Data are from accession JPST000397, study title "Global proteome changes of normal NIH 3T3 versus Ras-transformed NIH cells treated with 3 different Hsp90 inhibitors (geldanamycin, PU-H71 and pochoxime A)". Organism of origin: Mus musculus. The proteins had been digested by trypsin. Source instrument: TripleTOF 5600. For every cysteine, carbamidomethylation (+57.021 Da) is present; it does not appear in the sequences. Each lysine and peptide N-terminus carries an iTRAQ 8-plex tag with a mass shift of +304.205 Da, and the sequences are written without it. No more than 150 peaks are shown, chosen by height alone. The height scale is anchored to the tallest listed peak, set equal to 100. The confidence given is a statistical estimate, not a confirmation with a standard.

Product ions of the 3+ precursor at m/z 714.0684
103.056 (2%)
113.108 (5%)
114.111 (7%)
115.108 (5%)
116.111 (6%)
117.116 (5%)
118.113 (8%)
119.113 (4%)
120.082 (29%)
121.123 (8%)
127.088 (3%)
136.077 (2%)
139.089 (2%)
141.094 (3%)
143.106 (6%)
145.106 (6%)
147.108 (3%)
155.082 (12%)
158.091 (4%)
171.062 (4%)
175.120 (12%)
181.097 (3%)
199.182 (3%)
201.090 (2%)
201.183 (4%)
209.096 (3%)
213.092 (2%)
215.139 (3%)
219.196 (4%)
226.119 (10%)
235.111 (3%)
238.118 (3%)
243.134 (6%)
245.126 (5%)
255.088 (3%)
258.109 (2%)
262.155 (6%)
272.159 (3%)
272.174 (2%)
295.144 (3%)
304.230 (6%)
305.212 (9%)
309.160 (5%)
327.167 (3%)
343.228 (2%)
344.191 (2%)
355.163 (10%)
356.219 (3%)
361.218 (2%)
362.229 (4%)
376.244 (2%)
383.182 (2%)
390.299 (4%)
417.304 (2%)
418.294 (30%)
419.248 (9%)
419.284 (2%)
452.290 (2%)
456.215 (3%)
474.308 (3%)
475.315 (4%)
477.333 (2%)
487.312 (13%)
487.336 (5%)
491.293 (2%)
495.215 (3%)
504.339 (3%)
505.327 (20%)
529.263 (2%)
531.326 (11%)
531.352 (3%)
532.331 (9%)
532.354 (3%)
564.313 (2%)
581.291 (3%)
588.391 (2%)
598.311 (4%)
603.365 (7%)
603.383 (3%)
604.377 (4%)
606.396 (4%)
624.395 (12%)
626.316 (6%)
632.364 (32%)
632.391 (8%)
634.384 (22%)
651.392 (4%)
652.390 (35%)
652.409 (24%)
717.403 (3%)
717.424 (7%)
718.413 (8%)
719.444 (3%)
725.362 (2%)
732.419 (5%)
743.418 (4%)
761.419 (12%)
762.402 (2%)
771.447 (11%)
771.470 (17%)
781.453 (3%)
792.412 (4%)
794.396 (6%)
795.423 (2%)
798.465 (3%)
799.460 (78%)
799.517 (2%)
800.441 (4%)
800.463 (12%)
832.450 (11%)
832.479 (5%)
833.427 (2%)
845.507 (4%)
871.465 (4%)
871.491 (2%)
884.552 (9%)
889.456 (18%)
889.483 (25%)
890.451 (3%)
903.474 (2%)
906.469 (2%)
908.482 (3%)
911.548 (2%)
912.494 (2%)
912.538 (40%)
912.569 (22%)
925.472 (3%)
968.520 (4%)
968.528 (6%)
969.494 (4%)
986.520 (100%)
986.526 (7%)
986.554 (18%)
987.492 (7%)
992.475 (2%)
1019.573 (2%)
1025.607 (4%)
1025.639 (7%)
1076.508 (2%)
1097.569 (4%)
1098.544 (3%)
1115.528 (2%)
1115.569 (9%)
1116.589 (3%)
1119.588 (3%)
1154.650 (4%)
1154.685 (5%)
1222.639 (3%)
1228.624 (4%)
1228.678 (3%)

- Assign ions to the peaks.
  175.12 y1 +R, 262.16 y2 +S, 361.22 y3 +V, 474.31 y4 +L, 531.33 y5 +G, 632.36 y6 +T, 761.42 y7 +E, 832.45 y8 +A, 889.48 y9 +G, 986.53 y10 +P, 1115.57 y11 +E, 418.29 b1 +L, 505.33 b2 +S, 652.39 b3 +F, 799.46 b4 +F, 912.54 b5 +L, 1025.64 b6 +L, 1154.69 b7 +E, 158.09 y1-NH3, 245.13 y2-NH3, 344.19 y3-NH3, 743.42 y7-H2O, 871.47 y9-H2O, 968.52 y10-H2O, 969.49 y10-NH3, 1097.57 y11-H2O, 1098.54 y11-NH3, 487.31 b2-H2O, 634.38 b3-H2O, 781.45 b4-H2O, 390.30 a1, 477.33 a2, 624.40 a3, 771.47 a4, 884.55 a5, 127.09 int. PG-CO, 155.08 int. PG, 215.14 int. LE-CO, 226.12 int. PGA, 243.13 int. LE, 258.11 int. GAE, 272.16 int. TGL, 295.14 int. FF, 355.16 int. EPGA, 356.22 int. LLE, 305.21 whole tag, 113.11 tag reporter, 114.11 tag reporter, 115.11 tag reporter, 116.11 tag reporter, 117.12 tag reporter, 118.11 tag reporter, 119.11 tag reporter, 800.46 b4 M+1

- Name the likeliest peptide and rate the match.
  LSFFLLEPGAETGLVSR [secure, 99%]

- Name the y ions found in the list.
  y1, y2, y3, y4, y5, y6, y7, y8, y9, y10 and y11.